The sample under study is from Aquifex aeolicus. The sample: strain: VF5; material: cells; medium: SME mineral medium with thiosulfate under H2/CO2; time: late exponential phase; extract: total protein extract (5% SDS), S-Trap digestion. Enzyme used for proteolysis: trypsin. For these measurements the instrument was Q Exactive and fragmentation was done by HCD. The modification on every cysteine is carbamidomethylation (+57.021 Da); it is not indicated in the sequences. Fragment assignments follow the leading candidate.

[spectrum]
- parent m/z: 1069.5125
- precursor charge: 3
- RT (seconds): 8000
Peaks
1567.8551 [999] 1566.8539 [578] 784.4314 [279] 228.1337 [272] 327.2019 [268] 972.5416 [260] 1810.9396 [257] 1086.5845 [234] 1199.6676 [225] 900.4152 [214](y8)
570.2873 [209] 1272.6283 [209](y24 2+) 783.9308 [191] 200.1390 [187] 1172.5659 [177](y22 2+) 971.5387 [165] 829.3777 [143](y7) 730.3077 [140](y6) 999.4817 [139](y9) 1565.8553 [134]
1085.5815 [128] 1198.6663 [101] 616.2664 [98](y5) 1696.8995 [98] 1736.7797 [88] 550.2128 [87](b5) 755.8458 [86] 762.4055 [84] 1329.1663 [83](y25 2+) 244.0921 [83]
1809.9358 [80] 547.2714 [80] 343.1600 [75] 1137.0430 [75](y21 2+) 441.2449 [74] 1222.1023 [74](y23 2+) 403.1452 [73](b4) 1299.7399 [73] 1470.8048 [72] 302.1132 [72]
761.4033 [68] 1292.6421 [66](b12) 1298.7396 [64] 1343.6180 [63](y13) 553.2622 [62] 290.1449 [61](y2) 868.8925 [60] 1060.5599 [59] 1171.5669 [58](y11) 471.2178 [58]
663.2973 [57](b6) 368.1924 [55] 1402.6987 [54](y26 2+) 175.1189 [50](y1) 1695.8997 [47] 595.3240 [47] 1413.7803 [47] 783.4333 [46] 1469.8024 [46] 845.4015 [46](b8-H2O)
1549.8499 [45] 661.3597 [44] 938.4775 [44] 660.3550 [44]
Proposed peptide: DTGEFITVATTRPETMLGDTAVAVNPNDDR
Confidence: 99%
Modifications: none
Chemical formula: C134H216N38O51S
Monoisotopic mass: 3205.5197 Da
Share of listed intensity explained: 24%
Bond coverage: 16 of 29
Source protein: Valine--tRNA ligase (valS, O67411)
Position in protein: 211-240
Taxon: Aquifex aeolicus
Order taken from the database: D1-E4, T10-R12, P13-L17, G18-D19, T20-A21, P26-D28
Probable co-eluting peptide: NLVNEPGNVINPITLAEEAK, 2+, precursor 1068.07. Ions: b2 = 228.1337; b3 = 327.2019; b4 = 441.2449; y5 = 547.2714; b5 = 570.2873; y6 = 660.3550; y7 = 761.4033; y9 = 971.5387; y10 = 1085.5815; y11 = 1198.6663; y15 = 1565.8553